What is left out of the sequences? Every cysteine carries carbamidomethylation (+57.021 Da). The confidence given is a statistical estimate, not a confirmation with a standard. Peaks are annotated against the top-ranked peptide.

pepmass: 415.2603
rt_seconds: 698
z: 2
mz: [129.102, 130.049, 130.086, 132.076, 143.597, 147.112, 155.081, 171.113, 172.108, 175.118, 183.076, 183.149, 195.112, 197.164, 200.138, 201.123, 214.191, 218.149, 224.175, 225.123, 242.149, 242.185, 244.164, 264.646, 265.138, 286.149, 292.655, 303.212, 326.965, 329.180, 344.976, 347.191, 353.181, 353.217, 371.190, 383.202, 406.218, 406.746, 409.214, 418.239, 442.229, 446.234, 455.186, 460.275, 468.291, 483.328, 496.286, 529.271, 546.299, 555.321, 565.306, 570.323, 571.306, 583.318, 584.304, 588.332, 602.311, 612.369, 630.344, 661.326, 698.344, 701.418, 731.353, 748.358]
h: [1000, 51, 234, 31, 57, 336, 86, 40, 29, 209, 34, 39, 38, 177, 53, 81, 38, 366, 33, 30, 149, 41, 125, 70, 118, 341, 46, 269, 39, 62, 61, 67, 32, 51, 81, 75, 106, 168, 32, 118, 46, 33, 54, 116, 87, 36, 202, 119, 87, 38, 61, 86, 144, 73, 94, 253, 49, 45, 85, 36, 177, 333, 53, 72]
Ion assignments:
ion	m/z
y1 +K	147.112
y2 +A	218.149
y3 +E	347.191
y4 +L	460.275
y5 +Q	588.332
y6 +I	701.418
b2 +KI	242.185
b4 +QL	483.328
b5 +E	612.369
y1-18	129.102
y1-17	130.086
y2-18	200.138
y2-17	201.123
y3-18	329.180
y5-18	570.323
y5-17	571.306
b2-18	224.175
b3-17	353.217
a2	214.191
p-17^2	406.746
internal QLE-18	353.181
internal QLE	371.190
internal QLEA	442.229
Potential peptides:
* KIQLEAK [near certain, 99%]
Elemental formula: C37H68N10O11; Calculated monoisotopic mass: 828.5069 Da; Precursor error: -1.0 ppm; Explained intensity: 50%; Bonds covered: 6 of 6; Peptide ends: one end was not made by the enzyme; Residues the ladder does not order: none

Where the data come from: The biological material was derived from Mus musculus. Quadriceps lysate (1 mg protein) enriched on multiplexed kinase inhibitor beads, then reduced, alkylated and digested with trypsin; C18 cleanup; nanoLC C18 120-min gradient; Orbitrap data-dependent acquisition with HCD. The sample: strain: C57BL/6J; material: quadriceps muscle; extract: multiplexed kinase inhibitor bead enrichment. Protein digestion was performed with trypsin. For these measurements the instrument was Q Exactive HF and fragmentation was done by HCD.